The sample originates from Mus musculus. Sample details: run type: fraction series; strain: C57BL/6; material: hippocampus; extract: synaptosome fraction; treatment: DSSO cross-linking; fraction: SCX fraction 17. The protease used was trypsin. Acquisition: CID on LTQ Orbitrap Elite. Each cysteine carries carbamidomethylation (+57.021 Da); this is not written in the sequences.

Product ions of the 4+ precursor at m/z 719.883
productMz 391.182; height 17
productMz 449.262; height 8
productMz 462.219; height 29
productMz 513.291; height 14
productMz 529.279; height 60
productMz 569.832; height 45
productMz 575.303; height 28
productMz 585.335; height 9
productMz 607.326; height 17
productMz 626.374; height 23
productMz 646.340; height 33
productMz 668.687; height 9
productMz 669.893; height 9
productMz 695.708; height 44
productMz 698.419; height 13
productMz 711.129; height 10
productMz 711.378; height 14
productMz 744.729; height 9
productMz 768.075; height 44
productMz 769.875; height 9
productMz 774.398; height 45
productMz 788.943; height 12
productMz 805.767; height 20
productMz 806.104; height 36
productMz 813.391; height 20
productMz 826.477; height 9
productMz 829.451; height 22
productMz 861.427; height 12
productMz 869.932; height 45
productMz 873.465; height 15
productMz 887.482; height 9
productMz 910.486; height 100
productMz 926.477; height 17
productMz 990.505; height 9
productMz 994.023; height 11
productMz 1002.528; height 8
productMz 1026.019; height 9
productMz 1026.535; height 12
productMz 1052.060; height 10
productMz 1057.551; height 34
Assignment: RVVETIQAQLLSTHDQPSVQALADEK [near certain, 99%]
Elemental formula: C123H206N36O43 | Monoisotopic mass: 2875.5039 Da | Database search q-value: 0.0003 | Species: Mus musculus | Observed mass: 2875.503 Da | Stretches of unproven order: R1-T5, T13-H14, D15-Q16, P17-S18, D24-K26
Fragment ions: {"391.182": "y3+", "462.219": "y4+", "575.303": "y5+", "646.340": "y6+", "774.398": "y7+", "873.465": "y8+", "1057.551": "y10+", "529.279": "y10++", "769.875": "y14++", "813.391": "y15++", "869.932": "y16++", "926.477": "y17++", "990.505": "y18++", "1026.019": "y19++", "585.335": "b5+", "698.419": "b6+", "826.477": "b7+", "449.262": "b8++", "513.291": "b9++", "569.832": "b10++", "626.374": "b11++", "669.893": "b12++", "788.943": "b14++", "910.486": "b16++", "607.326": "b16+++", "1002.528": "b18++", "668.687": "b18+++", "1052.060": "b19++", "768.075": "b21+++", "805.767": "b22+++", "829.451": "b23+++", "861.427": "y16-NH3++", "994.023": "b18-NH3++", "806.104": "b22+++ isotope"}